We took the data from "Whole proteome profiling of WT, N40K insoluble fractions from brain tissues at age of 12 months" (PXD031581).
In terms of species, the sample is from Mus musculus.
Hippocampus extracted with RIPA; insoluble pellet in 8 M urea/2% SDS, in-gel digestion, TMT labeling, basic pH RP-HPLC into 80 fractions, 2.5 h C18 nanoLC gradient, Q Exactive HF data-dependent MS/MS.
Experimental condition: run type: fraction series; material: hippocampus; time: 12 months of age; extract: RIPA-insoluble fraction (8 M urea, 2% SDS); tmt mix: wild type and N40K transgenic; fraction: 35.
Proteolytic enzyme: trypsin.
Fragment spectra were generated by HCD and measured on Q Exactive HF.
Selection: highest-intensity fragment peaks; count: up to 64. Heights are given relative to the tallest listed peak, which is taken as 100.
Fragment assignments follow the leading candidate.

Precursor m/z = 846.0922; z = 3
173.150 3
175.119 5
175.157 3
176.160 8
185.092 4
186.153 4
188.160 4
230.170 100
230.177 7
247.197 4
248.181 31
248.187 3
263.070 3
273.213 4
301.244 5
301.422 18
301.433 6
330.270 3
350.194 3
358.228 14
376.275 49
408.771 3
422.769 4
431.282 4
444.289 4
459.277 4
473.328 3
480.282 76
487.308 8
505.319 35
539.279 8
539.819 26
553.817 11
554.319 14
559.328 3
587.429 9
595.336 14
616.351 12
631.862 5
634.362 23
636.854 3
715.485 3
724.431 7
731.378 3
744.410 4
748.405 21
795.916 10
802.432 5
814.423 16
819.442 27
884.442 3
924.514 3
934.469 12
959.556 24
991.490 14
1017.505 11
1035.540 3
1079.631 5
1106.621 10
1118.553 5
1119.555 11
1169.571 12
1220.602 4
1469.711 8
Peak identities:
230.170	tag ion
263.070	internal M[Oxidation]D
376.275	y1
422.769	b3²⁺
480.282	b4²⁺
487.308	y2-H2O
505.319	y2
553.817	b5²⁺
554.319	b5²⁺ 13C
587.429	b1
616.351	y3-H2O
634.362	y3
715.485	b2
731.378	y4-NH3
748.405	y4
819.442	y5
934.469	y6
959.556	b4
1017.505	y7-CH4SO
1106.621	b5
1118.553	y8-CH4SO
Best candidate: [TMT6plex]-K[TMT6plex]QEDFM[Oxidation]TTM[Oxidation]DANEEK[TMT6plex]
Reliability: 0.99
Alternatives: -
Mods: a TMT 6/10/11-plex tag on the N-terminus, a TMT 6/10/11-plex tag on K1, oxidation on M6, oxidation on M9 and a TMT 6/10/11-plex tag on K15; Elemental formula: C98[13C]12H177N22[15N]3O38S2; Monoisotopic mass: 2535.2441 Da; Source protein: Spectrin beta chain, non-erythrocytic 1 (Sptbn1, Q62261); Protein positions: 1210-1224; Species: Mus musculus; Neutral mass: 2535.255 Da; Order not shown by the fragments: M6-M9